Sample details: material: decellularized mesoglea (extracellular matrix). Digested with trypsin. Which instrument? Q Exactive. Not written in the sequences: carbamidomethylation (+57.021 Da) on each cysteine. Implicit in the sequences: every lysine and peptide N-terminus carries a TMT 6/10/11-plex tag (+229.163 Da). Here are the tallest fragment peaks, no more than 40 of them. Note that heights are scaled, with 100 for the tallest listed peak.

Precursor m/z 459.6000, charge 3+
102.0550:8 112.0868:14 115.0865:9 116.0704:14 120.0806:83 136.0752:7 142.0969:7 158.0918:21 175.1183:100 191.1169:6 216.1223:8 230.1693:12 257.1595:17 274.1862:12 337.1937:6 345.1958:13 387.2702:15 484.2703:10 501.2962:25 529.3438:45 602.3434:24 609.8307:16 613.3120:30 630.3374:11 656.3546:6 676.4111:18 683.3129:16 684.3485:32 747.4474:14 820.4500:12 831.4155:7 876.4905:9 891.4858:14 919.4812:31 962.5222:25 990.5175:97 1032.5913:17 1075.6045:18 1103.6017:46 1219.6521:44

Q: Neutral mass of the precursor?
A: 1375.778 Da, where the mass equals 3 times (m/z − 1.00728).

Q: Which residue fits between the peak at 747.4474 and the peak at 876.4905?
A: The gap equals 129.0431 and corresponds to glutamate (E), which has a residue mass of 129.0426.

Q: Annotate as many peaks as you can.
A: 175.1183 y1+, 274.1862 y2+, 387.2702 y3+, 529.3438 y5+, 676.4111 y6+, 747.4474 y7+, 876.4905 y8+, 1032.5913 y9+, 345.1958 b1+, 501.2962 b2+, 630.3374 b3+, 919.4812 b6+, 990.5175 b7+, 1103.6017 b8+, 158.0918 y1-NH3+, 257.1595 y2-NH3+, 484.2703 b2-NH3+, 613.3120 b3-NH3+, 684.3485 b4-NH3+, 831.4155 b5-NH3+, 602.3434 a3+, 891.4858 a6+, 962.5222 a7+, 1075.6045 a8+, 102.0550 imm. E, 112.0868 imm. R-NH3, 120.0806 imm. F, 230.1693 whole tag

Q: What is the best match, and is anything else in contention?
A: DREAFAALVR
ID confidence: almost certain

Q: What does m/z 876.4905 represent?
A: m/z 876.4905 corresponds to y8+, i.e. the last 8 residues (EAFAALVR), charge 1+.

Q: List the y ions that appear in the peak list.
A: y1, y2, y3, y5, y6, y7, y8 and y9.

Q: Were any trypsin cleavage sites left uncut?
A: Missed cleavage count: 1; located after R2.

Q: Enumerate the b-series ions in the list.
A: b1, b2, b3, b6, b7 and b8.